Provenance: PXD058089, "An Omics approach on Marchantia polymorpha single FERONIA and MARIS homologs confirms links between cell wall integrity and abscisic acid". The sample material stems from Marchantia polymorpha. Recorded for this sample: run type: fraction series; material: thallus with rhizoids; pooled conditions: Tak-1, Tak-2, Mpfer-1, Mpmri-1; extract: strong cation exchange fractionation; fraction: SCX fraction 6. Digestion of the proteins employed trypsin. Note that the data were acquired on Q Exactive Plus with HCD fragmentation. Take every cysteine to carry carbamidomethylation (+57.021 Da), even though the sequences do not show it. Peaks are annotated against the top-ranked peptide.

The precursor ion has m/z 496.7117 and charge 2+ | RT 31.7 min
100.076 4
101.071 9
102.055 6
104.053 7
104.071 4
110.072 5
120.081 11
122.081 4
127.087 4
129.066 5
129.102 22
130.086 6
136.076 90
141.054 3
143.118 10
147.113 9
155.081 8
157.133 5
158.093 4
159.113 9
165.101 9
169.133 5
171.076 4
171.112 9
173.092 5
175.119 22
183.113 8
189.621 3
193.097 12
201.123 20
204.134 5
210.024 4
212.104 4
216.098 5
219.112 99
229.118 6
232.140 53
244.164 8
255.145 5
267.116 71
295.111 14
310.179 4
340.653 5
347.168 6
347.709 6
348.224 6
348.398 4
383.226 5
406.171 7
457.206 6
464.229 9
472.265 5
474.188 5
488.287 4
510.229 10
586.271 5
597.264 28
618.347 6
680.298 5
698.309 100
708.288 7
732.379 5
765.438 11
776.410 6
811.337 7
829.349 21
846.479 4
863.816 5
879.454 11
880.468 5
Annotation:
- y1, 175.119
- y2, 232.140
- y3, 347.168
- y4, 510.229
- y5, 597.264
- y6, 698.309
- y7, 829.349
- b2, 295.111
- y1-NH3, 158.093
- y6-H2O, 680.298
- y6-H2O^2, 340.653
- y7-H2O, 811.337
- y7-H2O^2, 406.171
- a2, 267.116
- imm(M), 104.053
- imm(Y), 136.076
Candidates:
- YMTSYDGR [very strong]
Modifications: none
Molecular formula: C42H61N11O15S
Matched intensity: 50%
Neutral mass: 991.409 Da
Order taken from the database: none